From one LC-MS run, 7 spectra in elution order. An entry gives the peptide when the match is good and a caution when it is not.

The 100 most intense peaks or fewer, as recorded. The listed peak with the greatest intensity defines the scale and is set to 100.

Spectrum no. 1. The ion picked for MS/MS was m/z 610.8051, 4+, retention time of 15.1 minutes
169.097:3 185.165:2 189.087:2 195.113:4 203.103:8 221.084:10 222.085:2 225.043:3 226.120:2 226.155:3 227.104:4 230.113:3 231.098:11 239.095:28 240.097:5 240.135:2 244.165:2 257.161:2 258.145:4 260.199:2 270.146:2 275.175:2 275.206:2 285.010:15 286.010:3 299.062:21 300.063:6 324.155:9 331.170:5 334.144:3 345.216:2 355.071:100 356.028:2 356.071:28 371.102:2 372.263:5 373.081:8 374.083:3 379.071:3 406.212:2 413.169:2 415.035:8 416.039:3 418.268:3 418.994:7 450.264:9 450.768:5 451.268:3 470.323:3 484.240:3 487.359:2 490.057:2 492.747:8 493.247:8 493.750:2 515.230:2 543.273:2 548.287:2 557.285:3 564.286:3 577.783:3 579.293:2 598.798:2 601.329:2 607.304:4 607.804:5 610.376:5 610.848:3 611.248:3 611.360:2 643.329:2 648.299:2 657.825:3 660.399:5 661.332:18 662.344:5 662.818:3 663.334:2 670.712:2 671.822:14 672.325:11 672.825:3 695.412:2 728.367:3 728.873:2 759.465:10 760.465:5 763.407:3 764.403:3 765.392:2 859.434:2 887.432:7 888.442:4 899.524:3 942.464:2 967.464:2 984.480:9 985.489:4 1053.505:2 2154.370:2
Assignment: TSTSGTRHGVTQELPPEPASMQK selected as M+1
Confidence: 99%
Not ruled out: n/a
Peak identities:
661.332	y6
671.822	b13++
672.325	b13++ iso1
324.155	internal-PPE
984.480	b10
492.747	b10++
493.247	b10++ iso1
887.432	y8
331.170	y6++
607.804	b12++ iso1
607.304	b12++
888.442	y8 iso1
985.489	b10 iso1
258.145	y2-NH3
564.286	y5
728.367	b14++
672.825	b13++ iso2
484.240	b10-NH3++
662.818	b13-H2O++
543.273	b11++
515.230	internal-PASMQ
189.087	b2
598.798	b12-NH3++
728.873	b14++ iso1
493.750	b10++ iso2
406.212	y3
643.329	y6-H2O
967.464	b10-NH3
257.161	y2-H2O
275.175	y2

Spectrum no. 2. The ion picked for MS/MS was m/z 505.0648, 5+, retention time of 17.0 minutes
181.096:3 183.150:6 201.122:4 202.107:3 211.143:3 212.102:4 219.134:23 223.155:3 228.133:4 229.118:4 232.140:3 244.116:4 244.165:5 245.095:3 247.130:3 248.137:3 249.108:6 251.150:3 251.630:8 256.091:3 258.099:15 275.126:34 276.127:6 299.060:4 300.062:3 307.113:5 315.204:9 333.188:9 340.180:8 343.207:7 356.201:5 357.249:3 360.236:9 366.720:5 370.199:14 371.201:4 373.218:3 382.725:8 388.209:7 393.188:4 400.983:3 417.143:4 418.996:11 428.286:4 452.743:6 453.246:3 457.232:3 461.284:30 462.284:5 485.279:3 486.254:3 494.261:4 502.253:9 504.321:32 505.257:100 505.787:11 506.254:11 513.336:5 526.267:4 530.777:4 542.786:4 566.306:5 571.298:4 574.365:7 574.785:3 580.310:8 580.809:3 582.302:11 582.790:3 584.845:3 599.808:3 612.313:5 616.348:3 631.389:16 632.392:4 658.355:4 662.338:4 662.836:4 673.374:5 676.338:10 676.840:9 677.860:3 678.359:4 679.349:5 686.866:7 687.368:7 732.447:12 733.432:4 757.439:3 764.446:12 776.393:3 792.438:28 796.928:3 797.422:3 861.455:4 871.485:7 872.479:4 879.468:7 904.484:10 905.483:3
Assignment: HHINPTGRFVVGGPM(ox)GDTGLTGRK selected as M+1
Confidence: 99%
Not ruled out: n/a
Peak identities:
275.126	b2
461.284	y4
631.389	y6
370.199	b3-H2O
904.484	y9
502.253	b4
360.236	y3
251.630	b4++
580.310	b10++
574.365	y5
388.209	b3
686.866	b13++
343.207	y3-NH3
687.368	b13++ iso1
452.743	y9++
276.127	b2 iso1
462.284	y4 iso1
366.720	y7++
371.201	b3-H2O iso1
658.355	b12++
571.298	b10-H2O++
632.392	y6 iso1
678.359	b13-NH3++
212.102	internal-GGP
526.267	y10++
417.143	internal-PM(ox)GD
530.777	b9++
494.261	y10-CH4SO++
247.130	a2
905.483	y9 iso1
580.809	b10++ iso1
574.785	y11++
453.246	y9++ iso1
677.860	b13-H2O++

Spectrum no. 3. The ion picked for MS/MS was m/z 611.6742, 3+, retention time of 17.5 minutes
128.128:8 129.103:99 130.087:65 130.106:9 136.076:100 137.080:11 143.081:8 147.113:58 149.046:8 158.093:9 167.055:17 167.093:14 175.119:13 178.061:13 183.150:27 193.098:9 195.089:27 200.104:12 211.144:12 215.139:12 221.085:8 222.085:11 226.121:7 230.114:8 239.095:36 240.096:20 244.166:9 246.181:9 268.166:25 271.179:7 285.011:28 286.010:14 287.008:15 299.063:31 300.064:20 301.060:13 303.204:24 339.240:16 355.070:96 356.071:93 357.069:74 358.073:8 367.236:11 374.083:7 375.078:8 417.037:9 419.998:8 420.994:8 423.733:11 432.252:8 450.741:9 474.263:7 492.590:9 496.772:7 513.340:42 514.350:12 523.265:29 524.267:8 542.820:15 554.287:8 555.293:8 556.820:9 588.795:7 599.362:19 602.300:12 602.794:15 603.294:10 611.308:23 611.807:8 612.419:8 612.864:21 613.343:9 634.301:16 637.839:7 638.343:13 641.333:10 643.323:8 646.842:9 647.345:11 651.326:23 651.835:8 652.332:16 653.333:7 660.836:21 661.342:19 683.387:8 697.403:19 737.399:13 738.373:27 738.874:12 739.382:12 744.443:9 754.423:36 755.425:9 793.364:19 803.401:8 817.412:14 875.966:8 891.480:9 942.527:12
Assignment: (cam)-QIRIEGHTDNVPIGVK
Confidence: 35%
Not ruled out: QIRIE(cam)GHTDNVPIGVK (35%)
Peak identities (top candidate):
129.103	y1-H2O
130.087	y1-NH3
147.113	y1
513.340	y5
754.423	b6
268.166	internal-PIG
303.204	y3
660.836	b11++
697.403	b5
661.342	b11++ iso1
602.794	b10-NH3++
737.399	b6-NH3
942.527	y9
602.300	b10-H2O++
367.236	internal-VPIG
603.294	b10-NH3++ iso1
755.425	b6 iso1
246.181	y2
891.480	b7
130.106	y1-H2O iso1
158.093	a1
554.287	b9++
496.772	b8++
271.179	a2

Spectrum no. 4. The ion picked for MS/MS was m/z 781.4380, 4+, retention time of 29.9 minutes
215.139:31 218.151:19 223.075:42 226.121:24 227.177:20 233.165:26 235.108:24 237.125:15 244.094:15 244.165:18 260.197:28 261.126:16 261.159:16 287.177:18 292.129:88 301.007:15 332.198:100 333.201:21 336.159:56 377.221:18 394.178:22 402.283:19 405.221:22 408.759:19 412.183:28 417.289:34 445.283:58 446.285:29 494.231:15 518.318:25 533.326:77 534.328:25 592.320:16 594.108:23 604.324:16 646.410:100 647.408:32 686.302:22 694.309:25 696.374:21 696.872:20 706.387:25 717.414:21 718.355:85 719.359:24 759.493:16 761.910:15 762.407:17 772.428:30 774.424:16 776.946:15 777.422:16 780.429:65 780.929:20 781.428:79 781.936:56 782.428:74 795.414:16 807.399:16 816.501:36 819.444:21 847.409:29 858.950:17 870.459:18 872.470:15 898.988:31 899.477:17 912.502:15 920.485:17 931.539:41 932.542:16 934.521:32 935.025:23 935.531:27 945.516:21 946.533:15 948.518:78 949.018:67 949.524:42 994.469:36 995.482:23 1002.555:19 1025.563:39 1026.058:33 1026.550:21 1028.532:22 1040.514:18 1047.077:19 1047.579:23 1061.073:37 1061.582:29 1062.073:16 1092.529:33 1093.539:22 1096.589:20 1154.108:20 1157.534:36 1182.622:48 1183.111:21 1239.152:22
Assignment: VVESRPEENLLFVRGAVPGAAN(deam)GLIMVRK
Confidence: 90%
Not ruled out: n/a
Peak identities:
646.410	y5
948.518	b17++
533.326	y4
949.018	b17++ iso1
1182.622	b23++
949.524	b17++ iso2
931.539	y8
1025.563	b19++
1061.073	b20++
816.501	y7
1026.058	b19++ iso1
647.408	y5 iso1
898.988	b16++
1061.582	b20++ iso1
412.183	internal-PGAAN(deam)
534.328	y4 iso1
226.121	internal-PGA
1239.152	b24++
1154.108	b22++
1096.589	b21++
402.283	y3
408.759	y7++
1040.514	b9
759.493	y6
932.542	y8 iso1
776.946	precursor-H2O++++
244.094	internal-AN(deam)G

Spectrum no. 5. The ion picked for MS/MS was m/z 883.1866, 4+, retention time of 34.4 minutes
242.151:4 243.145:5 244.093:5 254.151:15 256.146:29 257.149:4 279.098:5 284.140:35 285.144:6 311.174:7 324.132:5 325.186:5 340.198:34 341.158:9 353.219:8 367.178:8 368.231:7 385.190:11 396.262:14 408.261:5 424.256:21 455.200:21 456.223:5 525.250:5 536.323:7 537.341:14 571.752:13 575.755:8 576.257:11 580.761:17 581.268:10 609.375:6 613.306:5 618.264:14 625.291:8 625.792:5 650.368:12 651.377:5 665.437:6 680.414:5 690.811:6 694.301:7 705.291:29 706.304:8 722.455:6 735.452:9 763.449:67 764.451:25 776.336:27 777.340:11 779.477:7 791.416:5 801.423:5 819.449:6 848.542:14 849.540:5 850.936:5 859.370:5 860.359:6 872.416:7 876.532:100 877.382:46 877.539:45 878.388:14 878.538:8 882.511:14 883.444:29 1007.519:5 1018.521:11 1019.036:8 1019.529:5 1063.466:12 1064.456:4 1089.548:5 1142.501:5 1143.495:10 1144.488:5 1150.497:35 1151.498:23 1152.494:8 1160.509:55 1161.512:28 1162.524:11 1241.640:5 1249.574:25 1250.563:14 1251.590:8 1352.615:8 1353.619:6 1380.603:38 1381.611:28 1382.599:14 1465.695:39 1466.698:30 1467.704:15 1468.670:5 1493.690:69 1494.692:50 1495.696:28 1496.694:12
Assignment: GADNVRMQYDVMIPGGKPVGGLIPWTASYNQGH selected as M+1
Confidence: 99%
Not ruled out: n/a
Peak identities:
1493.690	b13
1160.509	y10
1494.692	b13 iso1
877.382	y8
1465.695	a13
1380.603	b12
284.140	internal-PW
1150.497	b10
340.198	internal-PGGK
1466.698	a13 iso1
256.146	internal-PW-CO
705.291	y6
1495.696	b13 iso2
1161.512	y10 iso1
1381.611	b12 iso1
776.336	y7
1249.574	b11
1151.498	b10 iso1
424.256	internal-PVGGL
455.200	y4
580.761	y10++
1467.704	a13 iso2
254.151	internal-PVG
878.388	y8 iso1
537.341	internal-PVGGLI
618.264	y5
571.752	y10-H2O++
1496.694	b13 iso3
1063.466	y9
1018.521	y20++
1162.524	y10 iso2
777.340	y7 iso1
576.257	b10++ iso1
385.190	internal-PWT
581.268	y10++ iso1
1143.495	y10-NH3
341.158	y3
367.178	internal-PWT-H2O
575.755	b10++
1352.615	a12
625.291	b11++
1152.494	b10 iso2
872.416	b8
536.323	internal-PGGKPV
311.174	internal-PVGG
690.811	b12++
285.144	internal-PW iso1
860.359	y8-NH3
1353.619	a12 iso1
325.186	internal-IPGG
324.132	y3-NH3
244.093	b3
243.145	internal-GGK
859.370	y8-H2O
613.306	b6
279.098	internal-YD
456.223	internal-PWTA
1142.501	y10-H2O
625.792	b11++ iso1
257.149	internal-PW-CO iso1

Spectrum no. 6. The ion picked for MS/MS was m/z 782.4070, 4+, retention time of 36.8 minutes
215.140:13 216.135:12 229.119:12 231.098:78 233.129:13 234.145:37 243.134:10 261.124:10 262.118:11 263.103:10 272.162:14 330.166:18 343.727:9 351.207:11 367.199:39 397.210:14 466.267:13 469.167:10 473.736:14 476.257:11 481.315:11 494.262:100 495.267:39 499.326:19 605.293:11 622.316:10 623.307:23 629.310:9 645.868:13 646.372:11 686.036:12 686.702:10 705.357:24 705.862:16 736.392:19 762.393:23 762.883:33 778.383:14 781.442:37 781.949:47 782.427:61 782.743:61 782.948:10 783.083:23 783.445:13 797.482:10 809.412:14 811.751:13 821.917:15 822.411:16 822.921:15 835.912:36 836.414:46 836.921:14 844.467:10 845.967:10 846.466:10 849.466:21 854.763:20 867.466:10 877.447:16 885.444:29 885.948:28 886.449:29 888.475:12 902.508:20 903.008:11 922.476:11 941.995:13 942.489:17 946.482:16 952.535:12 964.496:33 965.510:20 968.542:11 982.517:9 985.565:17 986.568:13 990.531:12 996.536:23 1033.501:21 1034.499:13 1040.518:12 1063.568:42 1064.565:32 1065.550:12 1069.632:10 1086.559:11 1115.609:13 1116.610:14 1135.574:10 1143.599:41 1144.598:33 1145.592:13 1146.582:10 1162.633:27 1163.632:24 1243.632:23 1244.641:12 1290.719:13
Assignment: LTFRMLYAFHENFVLPLSHDEVVYGK selected as M+1
Confidence: 99%
Not ruled out: n/a
Peak identities:
836.414	b13++ iso1
1143.599	b9
367.199	y3
835.912	b13++
1144.598	b9 iso1
886.449	b14++ iso2
885.444	b14++
885.948	b14++ iso1
705.357	b11++
996.536	b8
762.393	b12++
1243.632	y11
1033.501	y9
942.489	b15++ iso1
946.482	y8
705.862	b11++ iso1
809.412	y7
473.736	y8++
1116.610	a9 iso1
836.921	b13++ iso2
466.267	y4
1034.499	y9 iso1
1145.592	b9 iso2
215.140	b2
941.995	b15++
1115.609	a9
1244.641	y11 iso1
1065.550	y18++
990.531	b16++
968.542	a8
469.167	internal-SHDE
622.316	y11++

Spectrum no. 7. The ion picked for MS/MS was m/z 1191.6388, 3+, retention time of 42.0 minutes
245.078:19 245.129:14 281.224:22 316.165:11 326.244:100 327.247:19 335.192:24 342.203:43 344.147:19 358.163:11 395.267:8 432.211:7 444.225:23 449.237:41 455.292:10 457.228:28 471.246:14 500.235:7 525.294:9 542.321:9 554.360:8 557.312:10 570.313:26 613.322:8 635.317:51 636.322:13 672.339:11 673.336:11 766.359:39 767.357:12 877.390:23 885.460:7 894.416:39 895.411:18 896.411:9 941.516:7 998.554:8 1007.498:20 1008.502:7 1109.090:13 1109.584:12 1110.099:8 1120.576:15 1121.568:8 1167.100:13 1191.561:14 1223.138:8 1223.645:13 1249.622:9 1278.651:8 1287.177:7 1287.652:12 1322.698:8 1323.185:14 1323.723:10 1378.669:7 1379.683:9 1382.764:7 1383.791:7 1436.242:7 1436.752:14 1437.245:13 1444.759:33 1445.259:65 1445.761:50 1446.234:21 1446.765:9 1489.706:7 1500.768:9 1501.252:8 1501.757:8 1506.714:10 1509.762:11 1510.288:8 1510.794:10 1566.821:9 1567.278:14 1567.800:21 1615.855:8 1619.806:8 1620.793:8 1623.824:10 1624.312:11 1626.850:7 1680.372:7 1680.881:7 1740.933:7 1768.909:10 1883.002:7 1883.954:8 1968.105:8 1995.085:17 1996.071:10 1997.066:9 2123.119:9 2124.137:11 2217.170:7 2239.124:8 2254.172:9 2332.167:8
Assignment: VLLLDEPFAQ(deam)IDALTRGVIQEELIQMWNTSK selected as M+1
Confidence: 80%
Not ruled out: VLLLDEPFAQIDALTRGVIQEELIQMWNTSK selected as M+2 (10%)
Peak identities (top candidate):
326.244	b3
1445.259	y25++
635.317	y5
1445.761	y25++ iso1
342.203	internal-LLD
449.237	y4
766.359	y6
894.416	y7
335.192	y3
877.390	y7-NH3
1007.498	y8
245.078	internal-DE
327.247	b3 iso1
1120.576	y9
1567.278	y27++
471.246	internal-LLDE
1436.752	y25-NH3++
245.129	internal-PF
1437.245	y25-NH3++ iso1
1109.090	y19++
636.322	y5 iso1
1223.645	b11-NH3
1287.652	y22++
1109.584	y19++ iso1
767.357	y6 iso1
1509.762	y26++
316.165	internal-PFA
358.163	internal-LDE
1624.312	y28++ iso1
1506.714	y12
1623.824	y28++
1249.622	y10
1500.768	y26-H2O++
1379.683	y11 iso1
554.360	b5
1619.806	y13
998.554	b9
1278.651	y22-H2O++
1501.252	y26-NH3++
2332.167	y20
1501.757	y26-NH3++ iso1
1223.138	y21++
1680.881	y29++ iso1
1436.242	y25-H2O++
1489.706	y12-NH3
1680.372	y29++
432.211	y4-NH3
1008.502	y8 iso1
2217.170	y19
500.235	internal-IQEE
1378.669	y11

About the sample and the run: Organism of origin: Nitrospira moscoviensis. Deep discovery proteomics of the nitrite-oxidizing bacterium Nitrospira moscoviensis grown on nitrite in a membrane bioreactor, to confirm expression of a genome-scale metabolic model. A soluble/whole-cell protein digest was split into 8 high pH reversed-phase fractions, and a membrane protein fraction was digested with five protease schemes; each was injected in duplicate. Recorded for this sample: strain: M-1; genome: NZ_CP011801.1; material: cells; medium: NOB mineral salts medium with nitrite; setting: membrane bioreactor, steady state; extract: membrane protein fraction (DDM solubilised). Digestion: trypsin. The mass spectrometer used for acquisition was Q Exactive.